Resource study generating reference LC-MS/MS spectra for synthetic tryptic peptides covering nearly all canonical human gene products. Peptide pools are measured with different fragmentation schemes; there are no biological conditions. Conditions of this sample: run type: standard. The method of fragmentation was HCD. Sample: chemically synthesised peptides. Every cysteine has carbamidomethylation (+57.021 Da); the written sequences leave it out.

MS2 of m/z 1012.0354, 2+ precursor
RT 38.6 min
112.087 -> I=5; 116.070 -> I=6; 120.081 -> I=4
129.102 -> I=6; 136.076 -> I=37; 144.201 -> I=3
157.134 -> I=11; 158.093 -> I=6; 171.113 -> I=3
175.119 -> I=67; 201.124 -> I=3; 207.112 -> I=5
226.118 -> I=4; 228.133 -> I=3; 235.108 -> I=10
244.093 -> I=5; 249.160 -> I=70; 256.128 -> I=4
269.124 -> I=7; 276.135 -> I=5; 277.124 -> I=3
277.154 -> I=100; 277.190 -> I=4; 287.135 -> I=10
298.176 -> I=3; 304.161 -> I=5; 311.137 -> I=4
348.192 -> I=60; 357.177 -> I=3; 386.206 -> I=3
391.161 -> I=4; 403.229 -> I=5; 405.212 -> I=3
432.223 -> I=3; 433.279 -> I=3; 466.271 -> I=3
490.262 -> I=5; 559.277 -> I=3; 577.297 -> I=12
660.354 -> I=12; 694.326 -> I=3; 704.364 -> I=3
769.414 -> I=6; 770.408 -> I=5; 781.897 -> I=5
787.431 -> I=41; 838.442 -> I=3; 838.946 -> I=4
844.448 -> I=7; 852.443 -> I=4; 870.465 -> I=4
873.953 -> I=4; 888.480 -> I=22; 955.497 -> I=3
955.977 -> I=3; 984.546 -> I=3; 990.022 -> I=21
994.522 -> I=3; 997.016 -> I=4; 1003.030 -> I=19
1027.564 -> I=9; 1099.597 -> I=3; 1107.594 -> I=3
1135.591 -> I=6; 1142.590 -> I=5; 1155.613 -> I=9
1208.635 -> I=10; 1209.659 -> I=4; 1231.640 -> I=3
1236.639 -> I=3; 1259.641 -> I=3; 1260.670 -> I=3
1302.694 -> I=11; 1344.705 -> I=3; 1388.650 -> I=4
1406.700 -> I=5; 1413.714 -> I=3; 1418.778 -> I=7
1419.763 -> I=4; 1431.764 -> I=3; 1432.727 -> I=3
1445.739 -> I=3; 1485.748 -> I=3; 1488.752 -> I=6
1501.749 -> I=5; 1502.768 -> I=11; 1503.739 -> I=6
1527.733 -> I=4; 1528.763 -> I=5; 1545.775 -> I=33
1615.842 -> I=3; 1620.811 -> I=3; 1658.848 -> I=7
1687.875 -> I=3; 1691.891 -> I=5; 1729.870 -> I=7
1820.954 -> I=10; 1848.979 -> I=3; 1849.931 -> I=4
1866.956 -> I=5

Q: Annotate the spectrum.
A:
m/z 277.154: b2
m/z 249.160: a2
m/z 175.119: y1
m/z 348.192: b3
m/z 787.431: y7
m/z 136.076: imm. Y
m/z 1545.775: y14-NH3
m/z 888.480: y8
m/z 1003.030: p-H2O²⁺
m/z 577.297: y5
m/z 660.354: y11²⁺
m/z 1302.694: y11-NH3
m/z 1208.635: a11
m/z 287.135: y2-NH3
m/z 235.108: int. YA
m/z 1820.954: a17
m/z 1155.613: y10-NH3
m/z 1027.564: y9-NH3
m/z 1658.848: y15-NH3
m/z 1729.870: y16-NH3
m/z 1488.752: y13-NH3
m/z 1135.591: b10
m/z 769.414: y7-H2O
m/z 158.093: y1-NH3
m/z 276.135: int. FQ
m/z 490.262: y4
m/z 207.112: int. YA-CO
m/z 244.093: int. GGE
m/z 304.161: y2
m/z 770.408: y7-NH3
m/z 403.229: y3
m/z 781.897: y14²⁺
m/z 112.087: imm. R-NH3
m/z 120.081: imm. F
m/z 870.465: y8-H2O
m/z 391.161: int. GGEF
m/z 838.946: y15²⁺ 13C
m/z 873.953: y16²⁺
m/z 357.177: int. IGGE
m/z 386.206: y3-NH3
m/z 1107.594: a10
m/z 405.212: int. YAIG
m/z 201.124: int. IS
m/z 1848.979: b17
m/z 955.497: y17²⁺
m/z 1236.639: b11
m/z 704.364: b7
m/z 1620.811: b15
m/z 559.277: y5-H2O
m/z 838.442: y15²⁺
m/z 298.176: int. PIS
m/z 228.133: int. IGG
m/z 171.113: int. IG

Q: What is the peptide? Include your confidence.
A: LYAIGGEFQRTPISSVER
Conf.: 99%
Other possibilities: n/a

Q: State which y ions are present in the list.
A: y1, y2, y3, y4, y5, y7, y8, y11, y14, y15, y16 and y17.

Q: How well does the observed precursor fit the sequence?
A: The deviation from the calculated m/z of 1012.0340 is +1.4 ppm.